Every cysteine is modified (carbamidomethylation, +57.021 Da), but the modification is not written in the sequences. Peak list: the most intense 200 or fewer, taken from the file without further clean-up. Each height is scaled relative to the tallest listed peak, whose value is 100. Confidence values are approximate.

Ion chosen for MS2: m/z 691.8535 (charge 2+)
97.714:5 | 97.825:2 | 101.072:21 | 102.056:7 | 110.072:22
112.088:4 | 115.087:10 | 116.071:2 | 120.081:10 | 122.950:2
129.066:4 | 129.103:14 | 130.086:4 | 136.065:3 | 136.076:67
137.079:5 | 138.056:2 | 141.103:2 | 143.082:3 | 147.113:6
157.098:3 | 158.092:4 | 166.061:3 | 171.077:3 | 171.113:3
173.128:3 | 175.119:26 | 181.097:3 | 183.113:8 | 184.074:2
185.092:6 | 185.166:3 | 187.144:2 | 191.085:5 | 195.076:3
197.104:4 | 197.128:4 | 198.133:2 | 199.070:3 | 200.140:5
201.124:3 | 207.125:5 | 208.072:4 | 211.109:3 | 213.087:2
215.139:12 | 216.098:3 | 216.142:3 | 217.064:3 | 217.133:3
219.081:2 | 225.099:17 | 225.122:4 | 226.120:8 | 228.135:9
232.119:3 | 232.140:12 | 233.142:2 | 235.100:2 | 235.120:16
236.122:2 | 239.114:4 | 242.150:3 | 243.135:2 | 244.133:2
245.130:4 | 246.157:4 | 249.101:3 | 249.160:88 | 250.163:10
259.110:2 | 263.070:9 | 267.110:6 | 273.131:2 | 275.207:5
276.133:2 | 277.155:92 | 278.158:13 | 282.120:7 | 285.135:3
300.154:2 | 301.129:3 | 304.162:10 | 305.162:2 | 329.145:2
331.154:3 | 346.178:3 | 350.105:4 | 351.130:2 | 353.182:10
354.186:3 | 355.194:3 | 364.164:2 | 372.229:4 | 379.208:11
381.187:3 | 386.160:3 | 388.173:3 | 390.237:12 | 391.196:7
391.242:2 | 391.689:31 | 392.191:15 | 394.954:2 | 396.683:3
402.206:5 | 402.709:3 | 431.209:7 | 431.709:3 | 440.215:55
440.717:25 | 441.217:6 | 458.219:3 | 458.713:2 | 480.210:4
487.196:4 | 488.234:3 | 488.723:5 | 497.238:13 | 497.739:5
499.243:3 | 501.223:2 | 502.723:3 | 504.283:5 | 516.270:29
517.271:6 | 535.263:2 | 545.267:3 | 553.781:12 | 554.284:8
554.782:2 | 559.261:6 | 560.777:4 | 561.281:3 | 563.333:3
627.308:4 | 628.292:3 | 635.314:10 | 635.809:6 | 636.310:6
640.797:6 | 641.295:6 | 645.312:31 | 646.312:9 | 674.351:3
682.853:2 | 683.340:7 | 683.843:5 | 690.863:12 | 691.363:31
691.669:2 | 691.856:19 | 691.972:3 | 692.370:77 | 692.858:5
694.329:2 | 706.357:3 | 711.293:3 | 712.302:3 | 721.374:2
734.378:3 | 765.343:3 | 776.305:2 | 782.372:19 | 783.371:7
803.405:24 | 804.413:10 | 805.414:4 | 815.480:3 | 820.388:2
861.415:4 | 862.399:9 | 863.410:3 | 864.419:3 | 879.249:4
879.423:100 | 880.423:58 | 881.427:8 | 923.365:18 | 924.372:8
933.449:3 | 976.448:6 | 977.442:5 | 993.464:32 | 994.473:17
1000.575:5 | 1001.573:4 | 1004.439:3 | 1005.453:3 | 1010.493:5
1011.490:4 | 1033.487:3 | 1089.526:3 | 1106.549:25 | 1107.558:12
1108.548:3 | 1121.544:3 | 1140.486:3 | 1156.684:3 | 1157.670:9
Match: LYLNPHEHFGR (very high)
Calculated mass: 1381.6891 Da
Precursor mass error: +2.4 ppm
Bond coverage: 10 of 10
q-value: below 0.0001
Neutral mass: 1381.692 Da
Order not fixed by the main ion series: none
Marked peaks: 175.119: y1; 232.140: y2; 379.208: y3; 516.270: y4; 645.312: y5; 782.372: y6; 391.689: y6++; 879.423: y7; 440.215: y7++; 993.464: y8; 497.238: y8++; 1106.549: y9; 553.781: y9++; 635.314: y10++; 277.155: b2; 390.237: b3; 504.283: b4; 158.092: y1-NH3; 499.243: y4-NH3; 627.308: y5-H2O; 628.292: y5-NH3; 765.343: y6-NH3; 861.415: y7-H2O; 862.399: y7-NH3; 431.209: y7-H2O++; 976.448: y8-NH3; 488.234: y8-H2O++; 488.723: y8-NH3++; 1089.526: y9-NH3; 545.267: y9-NH3++; 372.229: b3-H2O; 721.374: b6-NH3; 249.160: a2; 682.853: precursor-H2O++; 683.340: precursor-NH3++; 691.856: precursor++; 200.140: internal-LN-CO; 207.125: internal-PH-CO; 228.135: internal-LN; 235.120: internal-PH; 239.114: internal-HE-CO; 249.101: internal-HE-H2O; 267.110: internal-HE; 285.135: internal-HF; 364.164: internal-PHE; 391.196: internal-YLN; 501.223: internal-PHEH; 102.056: E immonium; 110.072: H immonium; 112.088: R-NH3 immonium; 120.081: F immonium; 136.076: Y immonium; 137.079: Y immonium isotope; 233.142: y2 isotope; 236.122: internal-PH isotope; 250.163: a2 isotope; 278.158: b2 isotope; 391.242: b3 isotope; 392.191: y6++ isotope; 431.709: y7-H2O++ isotope; 440.717: y7++ isotope; 441.217: y7++ 2nd isotope; 497.739: y8++ isotope; 517.271: y4 isotope; 554.284: y9++ isotope; 554.782: y9++ 2nd isotope; 635.809: y10++ isotope; 636.310: y10++ 2nd isotope; 646.312: y5 isotope; 683.843: precursor-NH3++ isotope; 783.371: y6 isotope; 863.410: y7-NH3 isotope; 864.419: y7-NH3 2nd isotope; 880.423: y7 isotope; 881.427: y7 2nd isotope; 977.442: y8-NH3 isotope; 994.473: y8 isotope; 1107.558: y9 isotope

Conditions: Proteolytic enzyme: trypsin. For these spectra the fragmentation method was HCD.